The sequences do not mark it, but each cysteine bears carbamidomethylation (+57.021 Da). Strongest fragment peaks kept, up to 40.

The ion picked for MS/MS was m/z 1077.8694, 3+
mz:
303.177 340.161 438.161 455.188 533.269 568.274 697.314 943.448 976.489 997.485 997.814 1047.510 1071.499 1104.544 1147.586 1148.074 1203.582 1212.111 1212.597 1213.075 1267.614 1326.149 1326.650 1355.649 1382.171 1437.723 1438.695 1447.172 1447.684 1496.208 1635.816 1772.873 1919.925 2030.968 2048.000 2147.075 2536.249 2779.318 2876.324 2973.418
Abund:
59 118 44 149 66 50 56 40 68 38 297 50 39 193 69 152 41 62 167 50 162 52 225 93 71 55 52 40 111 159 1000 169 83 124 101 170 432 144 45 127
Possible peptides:
1) AGLPNQDLEFVQFHPTGIYGAGCLITEGAR (very high, 99%)
Modified residues: only the fixed ones | Molecular formula: C144H219N39O44S | Theoretical neutral mass: 3230.5819 Da | Cleavages seen: 18 of 29 | From protein: Succinate dehydrogenase [ubiquinone] flavoprotein subunit, mitochondrial (SMACR_01605, A0A8S9A099)
Assigned peaks:
303.177,y3+
533.269,y5+
976.489,y9+
1047.510,y10+
1104.544,y11+
1267.614,y12+
1437.723,y14+
1635.816,y16+
1772.873,y17+
1919.925,y18+
2048.000,y19+
2147.075,y20+
1147.586,y21++
1212.111,y22++
2536.249,y23+
1326.149,y24++
2779.318,y25+
997.485,y27+++
2030.968,y19-NH3+
1203.582,y22-NH3++
2876.324,y26-NH3+
1438.695,y26-NH3++
2973.418,y27-NH3+
1148.074,b22-H2O++
340.161,internal-PNQ
455.188,internal-PNQD
568.274,internal-PNQDL
697.314,internal-PNQDLE

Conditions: Sampled organism(s): Sordaria macrospora. Sample conditions: strain: R19027 (wild type); genotype: wild type; genome: PRJNA391581; material: mycelium; time: 7 days; medium: BMM liquid medium; method: trypsin digestion, pH 8. Proteins were subjected to digestion with trypsin.